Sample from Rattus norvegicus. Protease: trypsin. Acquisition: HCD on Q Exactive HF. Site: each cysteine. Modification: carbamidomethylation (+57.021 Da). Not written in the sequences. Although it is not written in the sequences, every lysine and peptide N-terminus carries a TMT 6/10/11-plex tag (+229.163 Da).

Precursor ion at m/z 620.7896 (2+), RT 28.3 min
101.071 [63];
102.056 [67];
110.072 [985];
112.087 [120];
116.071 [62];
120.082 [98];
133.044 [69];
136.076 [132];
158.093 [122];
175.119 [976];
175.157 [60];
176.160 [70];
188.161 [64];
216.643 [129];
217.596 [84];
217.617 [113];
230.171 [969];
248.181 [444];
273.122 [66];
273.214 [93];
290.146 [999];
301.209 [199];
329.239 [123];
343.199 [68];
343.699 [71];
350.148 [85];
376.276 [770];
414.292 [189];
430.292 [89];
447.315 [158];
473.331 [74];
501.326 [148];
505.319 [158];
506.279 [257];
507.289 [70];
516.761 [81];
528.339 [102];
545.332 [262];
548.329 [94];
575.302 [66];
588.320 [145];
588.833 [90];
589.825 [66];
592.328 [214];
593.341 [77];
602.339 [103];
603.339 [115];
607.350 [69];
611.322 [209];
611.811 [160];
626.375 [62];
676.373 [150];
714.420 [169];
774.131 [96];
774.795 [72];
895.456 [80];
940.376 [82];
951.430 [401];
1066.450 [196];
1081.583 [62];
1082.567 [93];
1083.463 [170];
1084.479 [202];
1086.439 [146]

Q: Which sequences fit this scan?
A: ALMMCDDR
Posterior probability: 99%

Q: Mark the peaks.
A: 175.12 -> y1, 290.15 -> y2, 940.38 -> y7, 301.21 -> b1, 414.29 -> b2, 545.33 -> b3, 676.37 -> b4, 951.43 -> b6, 1066.45 -> b7, 158.09 -> y1-NH3, 273.12 -> y2-NH3, 273.21 -> a1, 112.09 -> R-NH3 immonium, 133.04 -> C(cam) immonium, 230.17 -> intact tag

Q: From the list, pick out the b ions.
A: b1, b2, b3, b4, b6 and b7.

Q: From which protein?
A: Glutamine--fructose-6-phosphate aminotransferase [isomerizing] 1 (Gfpt1, P82808), residues 489 to 496.

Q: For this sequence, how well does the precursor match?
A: The calculated value is m/z 620.7879, and the resulting error is +2.7 ppm.

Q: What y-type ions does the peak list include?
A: y1, y2 and y7.